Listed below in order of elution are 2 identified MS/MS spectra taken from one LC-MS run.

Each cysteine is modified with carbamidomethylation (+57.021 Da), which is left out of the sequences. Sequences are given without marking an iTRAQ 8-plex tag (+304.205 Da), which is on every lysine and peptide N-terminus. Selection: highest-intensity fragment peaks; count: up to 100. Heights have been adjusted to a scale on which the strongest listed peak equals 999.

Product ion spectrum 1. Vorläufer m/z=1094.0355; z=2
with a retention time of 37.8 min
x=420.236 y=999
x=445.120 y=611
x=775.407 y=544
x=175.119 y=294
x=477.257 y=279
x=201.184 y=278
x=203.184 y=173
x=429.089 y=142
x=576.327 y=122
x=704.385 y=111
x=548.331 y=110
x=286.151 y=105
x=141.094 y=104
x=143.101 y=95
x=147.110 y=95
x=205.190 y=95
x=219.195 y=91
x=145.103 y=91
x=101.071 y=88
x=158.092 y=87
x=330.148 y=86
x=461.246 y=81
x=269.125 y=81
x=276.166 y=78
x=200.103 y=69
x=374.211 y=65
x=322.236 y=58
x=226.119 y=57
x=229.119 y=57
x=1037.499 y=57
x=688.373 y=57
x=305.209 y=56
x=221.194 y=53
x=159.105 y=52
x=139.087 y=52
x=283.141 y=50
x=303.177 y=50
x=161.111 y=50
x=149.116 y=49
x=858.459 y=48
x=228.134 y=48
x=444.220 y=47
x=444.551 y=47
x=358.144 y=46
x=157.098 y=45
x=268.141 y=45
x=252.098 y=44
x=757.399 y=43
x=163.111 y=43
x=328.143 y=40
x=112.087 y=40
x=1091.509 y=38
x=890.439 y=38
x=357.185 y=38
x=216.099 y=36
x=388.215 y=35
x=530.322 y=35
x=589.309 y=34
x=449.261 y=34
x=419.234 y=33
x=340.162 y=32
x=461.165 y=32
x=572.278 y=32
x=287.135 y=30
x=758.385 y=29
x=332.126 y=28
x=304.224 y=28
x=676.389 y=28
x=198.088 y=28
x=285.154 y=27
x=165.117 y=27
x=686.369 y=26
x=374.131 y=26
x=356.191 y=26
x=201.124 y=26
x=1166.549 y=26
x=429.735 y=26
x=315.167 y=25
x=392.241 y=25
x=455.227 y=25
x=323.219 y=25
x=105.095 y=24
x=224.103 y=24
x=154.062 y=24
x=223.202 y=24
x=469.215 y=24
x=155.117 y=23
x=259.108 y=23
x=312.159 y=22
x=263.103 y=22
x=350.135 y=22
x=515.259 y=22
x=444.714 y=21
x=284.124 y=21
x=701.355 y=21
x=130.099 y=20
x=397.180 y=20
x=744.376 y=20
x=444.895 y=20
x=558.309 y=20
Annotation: 175.119 -> y1 | 303.177 -> y2 | 374.211 -> y3 | 461.246 -> y4 | 589.309 -> y5 | 688.373 -> y6 | 890.439 -> y8 | 1037.499 -> y9 | 1166.549 -> y10 | 420.236 -> b1 | 477.257 -> b2 | 576.327 -> b3 | 704.385 -> b4 | 775.407 -> b5 | 158.092 -> y1-NH3 | 286.151 -> y2-NH3 | 357.185 -> y3-NH3 | 444.220 -> y4-NH3 | 572.278 -> y5-NH3 | 558.309 -> b3-H2O | 686.369 -> b4-H2O | 757.399 -> b5-H2O | 758.385 -> b5-NH3 | 858.459 -> b6-CH4SO | 392.241 -> a1 | 449.261 -> a2 | 548.331 -> a3 | 676.389 -> a4 | 157.098 -> internal-GV | 198.088 -> internal-QS-H2O | 200.103 -> internal-QA | 201.124 -> internal-VE-CO | 216.099 -> internal-QS | 228.134 -> internal-VQ | 229.119 -> internal-VE | 263.103 -> internal-FD | 269.125 -> internal-QSA-H2O | 285.154 -> internal-GVQ | 287.135 -> internal-QSA | 315.167 -> internal-SVQ | 332.126 -> internal-FDS-H2O | 350.135 -> internal-FDS | 356.191 -> internal-GVQA | 101.071 -> immonium Q | 112.087 -> immonium R-NH3 | 305.209 -> tag ion
Putative peptide: N[Deamidated]GVQAM[Oxidation]VEFDSVQSAQR
ID confidence: high, 99%
Other candidates: none found
Precursor mass error: -0.7 ppm
Order taken from the database: M6-V7, D10-S11

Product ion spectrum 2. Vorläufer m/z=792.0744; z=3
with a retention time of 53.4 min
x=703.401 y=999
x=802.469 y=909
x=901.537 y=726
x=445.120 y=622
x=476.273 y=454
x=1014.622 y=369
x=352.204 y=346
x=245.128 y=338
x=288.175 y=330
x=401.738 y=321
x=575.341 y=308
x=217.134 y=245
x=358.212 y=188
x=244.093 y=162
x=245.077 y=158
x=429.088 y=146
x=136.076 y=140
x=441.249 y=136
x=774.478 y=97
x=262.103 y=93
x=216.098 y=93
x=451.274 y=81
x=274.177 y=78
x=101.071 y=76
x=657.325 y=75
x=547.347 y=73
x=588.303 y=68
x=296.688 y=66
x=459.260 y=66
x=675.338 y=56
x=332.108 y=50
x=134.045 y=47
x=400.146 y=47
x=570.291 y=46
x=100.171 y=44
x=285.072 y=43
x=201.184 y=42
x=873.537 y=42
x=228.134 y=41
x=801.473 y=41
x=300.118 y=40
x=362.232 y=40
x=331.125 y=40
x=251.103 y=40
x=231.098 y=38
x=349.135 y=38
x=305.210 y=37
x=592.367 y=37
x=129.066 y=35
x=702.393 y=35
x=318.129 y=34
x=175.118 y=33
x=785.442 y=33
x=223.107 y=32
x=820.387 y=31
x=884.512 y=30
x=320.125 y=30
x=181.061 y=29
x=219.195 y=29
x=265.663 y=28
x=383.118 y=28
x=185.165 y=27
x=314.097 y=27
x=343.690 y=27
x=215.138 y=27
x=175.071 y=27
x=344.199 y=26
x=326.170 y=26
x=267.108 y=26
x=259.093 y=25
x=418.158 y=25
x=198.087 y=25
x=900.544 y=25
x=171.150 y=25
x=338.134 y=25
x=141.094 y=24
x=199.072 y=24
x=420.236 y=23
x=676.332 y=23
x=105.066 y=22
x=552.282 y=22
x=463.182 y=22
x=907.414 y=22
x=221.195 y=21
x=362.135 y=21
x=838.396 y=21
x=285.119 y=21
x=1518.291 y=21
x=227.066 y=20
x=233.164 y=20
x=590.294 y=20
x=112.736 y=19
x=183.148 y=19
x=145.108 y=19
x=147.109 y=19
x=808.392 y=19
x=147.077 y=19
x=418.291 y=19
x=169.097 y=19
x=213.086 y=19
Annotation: 134.045 -> y1 | 262.103 -> y2 | 349.135 -> y3 | 362.232 -> b1 | 476.273 -> b2 | 575.341 -> b3 | 703.401 -> b4 | 802.469 -> b5 | 901.537 -> b6 | 1014.622 -> b7 | 244.093 -> y2-H2O | 245.077 -> y2-NH3 | 331.125 -> y3-H2O | 332.108 -> y3-NH3 | 418.158 -> y4-H2O | 785.442 -> b5-NH3 | 884.512 -> b6-NH3 | 547.347 -> a3 | 774.478 -> a5 | 873.537 -> a6 | 147.077 -> internal-SS-CO | 175.071 -> internal-SS | 198.087 -> internal-SQ-H2O | 213.086 -> internal-TE-H2O | 215.138 -> internal-LT | 216.098 -> internal-SQ | 217.134 -> internal-PF-CO | 223.107 -> internal-SY-CO | 228.134 -> internal-VQ | 231.098 -> internal-TE | 245.128 -> internal-PF | 251.103 -> internal-SY | 300.118 -> internal-TES-H2O | 318.129 -> internal-TES | 320.125 -> internal-SYS-H2O | 338.134 -> internal-SYS | 358.212 -> internal-IPF | 441.249 -> internal-NVQV | 459.260 -> internal-PFLT | 588.303 -> internal-PFLTE | 675.338 -> internal-PFLTES | 101.071 -> immonium Q | 136.076 -> immonium Y | 305.210 -> tag ion | 676.332 -> internal-PFLTES isotope
Putative peptide: GNVQVVIPFLTESYSSSQD
ID confidence: high, 99%
Other candidates: none found
Precursor mass error: +0.3 ppm
Order taken from the database: P8-S16

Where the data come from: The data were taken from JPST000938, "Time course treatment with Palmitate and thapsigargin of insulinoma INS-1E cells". The sample comes from Rattus rattus. Conditions of this sample: material: INS-1E insulinoma cells; strain: INS-1E. Digest: trypsin. Acquisition details: instrument LTQ Orbitrap Velos, fragmentation HCD.